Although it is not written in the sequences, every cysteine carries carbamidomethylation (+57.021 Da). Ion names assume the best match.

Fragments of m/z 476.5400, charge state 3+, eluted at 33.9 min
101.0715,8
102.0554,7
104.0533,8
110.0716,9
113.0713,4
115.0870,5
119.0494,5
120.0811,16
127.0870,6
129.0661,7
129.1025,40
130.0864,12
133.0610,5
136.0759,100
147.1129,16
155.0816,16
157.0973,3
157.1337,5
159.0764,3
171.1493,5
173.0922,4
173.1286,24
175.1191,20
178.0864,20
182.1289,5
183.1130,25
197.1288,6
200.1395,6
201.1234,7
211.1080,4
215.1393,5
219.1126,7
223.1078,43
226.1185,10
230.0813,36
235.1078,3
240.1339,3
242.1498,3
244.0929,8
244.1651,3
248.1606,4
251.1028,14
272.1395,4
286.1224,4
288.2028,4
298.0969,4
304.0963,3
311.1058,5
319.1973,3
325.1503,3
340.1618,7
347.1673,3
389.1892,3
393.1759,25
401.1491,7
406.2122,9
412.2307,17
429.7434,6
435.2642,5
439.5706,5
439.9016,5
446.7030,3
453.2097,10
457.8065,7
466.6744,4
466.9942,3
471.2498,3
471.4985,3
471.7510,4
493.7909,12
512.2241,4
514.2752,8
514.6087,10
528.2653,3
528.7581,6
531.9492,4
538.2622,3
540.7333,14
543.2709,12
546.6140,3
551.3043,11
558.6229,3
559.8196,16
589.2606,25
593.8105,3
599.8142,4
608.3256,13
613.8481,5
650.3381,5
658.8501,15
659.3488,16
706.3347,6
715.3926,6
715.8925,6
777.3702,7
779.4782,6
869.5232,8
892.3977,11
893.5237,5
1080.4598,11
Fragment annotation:
y1 +K: 147.1129
y3 +CV: 406.2122
y4 +H: 543.2709
y4++: 272.1395
y5 +Y: 706.3347
y6 +A: 777.3702
y6++: 389.1892
y7 +D: 892.3977
y7++: 446.7030
y8++ +M: 512.2241
y9 +G: 1080.4598
y9++: 540.7333
y10++ +P: 589.2606
y10+++: 393.1759
b2 +YS: 251.1028
y1-H2O: 129.1025
y1-NH3: 130.0864
a2: 223.1078
internal PGM: 286.1224
internal GMD: 304.0963
internal PGMD: 401.1491
immonium M: 104.0533
immonium H: 110.0716
immonium Y: 136.0759
Peptide matches: {"YSPGMDAYHCVK": "confident, 99%"}
Chemical formula: C62H90N16O19S2 | Calculated mass: 1426.6010 Da | Precursor error: -1.9 ppm | Cleavages seen: 9 of 11 | Protein match: Zinc finger protein Gfi-1b (GFI1B, Q5VTD9) | Position in protein: 156-167

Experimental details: Organism: Homo sapiens. The study develops serial RNA interactome capture (serIC), repeated oligo-dT purification of UV-crosslinked poly(A) RNA-protein complexes, and applies it to nuclei of proliferating K562 cells to define the nuclear RNA-binding proteome. UV-crosslinked samples are compared with non-crosslinked controls across several replicate experiments. Whole proteomes of nuclear and cytoplasmic fractions are also measured for protein abundance. Sample details: strain: K562; material: nuclear fraction; extract: total protein; method: nanoLC-MS/MS Q Exactive Plus, data-dependent. The proteins were cleaved with trypsin. Fragment ions were generated by HCD.